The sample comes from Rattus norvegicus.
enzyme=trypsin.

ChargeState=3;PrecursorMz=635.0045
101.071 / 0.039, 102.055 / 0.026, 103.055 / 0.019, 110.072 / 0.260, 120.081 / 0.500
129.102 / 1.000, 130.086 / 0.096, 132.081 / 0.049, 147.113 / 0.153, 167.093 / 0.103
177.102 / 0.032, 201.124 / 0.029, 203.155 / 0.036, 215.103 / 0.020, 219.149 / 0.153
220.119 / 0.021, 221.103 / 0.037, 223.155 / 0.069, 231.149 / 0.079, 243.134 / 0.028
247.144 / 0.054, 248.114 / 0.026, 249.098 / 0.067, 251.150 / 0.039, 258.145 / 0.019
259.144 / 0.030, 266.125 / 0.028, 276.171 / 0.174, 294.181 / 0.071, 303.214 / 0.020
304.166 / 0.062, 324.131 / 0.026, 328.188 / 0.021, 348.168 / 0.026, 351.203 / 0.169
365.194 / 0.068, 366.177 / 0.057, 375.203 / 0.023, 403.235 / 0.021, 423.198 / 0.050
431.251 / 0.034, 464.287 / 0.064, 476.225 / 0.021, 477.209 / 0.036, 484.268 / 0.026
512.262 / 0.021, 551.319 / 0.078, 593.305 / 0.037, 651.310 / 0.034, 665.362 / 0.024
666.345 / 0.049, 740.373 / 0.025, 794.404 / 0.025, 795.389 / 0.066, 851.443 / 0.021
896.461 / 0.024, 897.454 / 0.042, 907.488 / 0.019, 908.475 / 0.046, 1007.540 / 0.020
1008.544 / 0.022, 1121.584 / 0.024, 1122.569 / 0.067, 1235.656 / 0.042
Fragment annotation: 147.11: y1 +K; 294.18: y2 +F; 351.20: y3 +G; 464.29: y4 +L; 551.32: y5 +S; 665.36: y6 +N; 794.40: y7 +E; 907.49: y8 +L; 1121.58: y10 +DV; 304.17: b2 +(cam)-VF; 403.24: b3 +V; 897.45: b7; 130.09: y1-NH3; 129.10: a1; 276.17: a2; 201.12: int. SL; 215.10: int. DV; 219.15: int. FV-CO; 223.16: int. HI-CO; 243.13: int. LE; 247.14: int. FV; 251.15: int. HI; 258.15: int. SLG; 328.19: int. IDV; 348.17: int. VEH-H2O; 366.18: int. VEH; 102.06: immonium E; 110.07: immonium H; 120.08: immonium F
Suggested sequence: (cam)-VFVEHIDVLENSLGFK, moderate, 75%
Neutral mass: 1901.992 Da